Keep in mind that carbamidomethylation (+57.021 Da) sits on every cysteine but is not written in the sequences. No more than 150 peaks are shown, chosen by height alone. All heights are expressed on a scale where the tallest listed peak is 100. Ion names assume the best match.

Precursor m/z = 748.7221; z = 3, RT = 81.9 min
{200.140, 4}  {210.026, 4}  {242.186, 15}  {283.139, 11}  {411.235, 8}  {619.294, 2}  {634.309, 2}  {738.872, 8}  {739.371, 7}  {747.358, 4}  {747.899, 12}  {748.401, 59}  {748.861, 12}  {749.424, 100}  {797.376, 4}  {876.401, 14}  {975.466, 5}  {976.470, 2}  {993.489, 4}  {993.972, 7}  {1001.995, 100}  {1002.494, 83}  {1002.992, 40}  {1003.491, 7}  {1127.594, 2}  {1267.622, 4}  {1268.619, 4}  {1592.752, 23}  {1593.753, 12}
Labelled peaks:
619.29  y5+
876.40  y7+ +EQ
975.47  y8+ +V
1592.75  y13+
1002.00  y17++
242.19  b2+ +LK
993.49  y17-NH3++
283.14  int(PGQ)
411.24  int(KPGQ)
976.47  y8+ iso1
1002.49  y17++ iso1
1002.99  y17++ iso2
1003.49  y17++ iso3
1593.75  y13+ iso1
Likeliest peptide: LKPGQKPQQTYVEQCLNGR
Match probability: 90%
Alternative assignments: nothing close
Modified residues: only the fixed ones | Molecular formula: C96H158N30O30S | Precursor error: -1.6 ppm | Share of listed intensity explained: 58% | Bonds covered: 5 of 18 | Organism: Pseudomonas putida | Observed mass: 2243.144 Da | Residues the ladder does not order: L1-K2, P3-K6, P7-Y11, E13-Q14, C15-R19

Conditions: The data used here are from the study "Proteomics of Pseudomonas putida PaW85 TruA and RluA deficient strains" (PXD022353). This one is from Pseudomonas putida KT2440. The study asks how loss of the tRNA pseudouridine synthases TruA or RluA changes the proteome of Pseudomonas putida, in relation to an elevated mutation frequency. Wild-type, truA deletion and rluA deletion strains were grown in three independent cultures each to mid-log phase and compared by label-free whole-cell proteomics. Recorded for this sample: strain: PaW85 (KT2440 isogenic); material: whole cells; genotype: rluA deletion; medium: M9 glucose + casamino acids; time: mid-log phase. For digestion, trypsin was used. For these measurements the instrument was LTQ Orbitrap XL.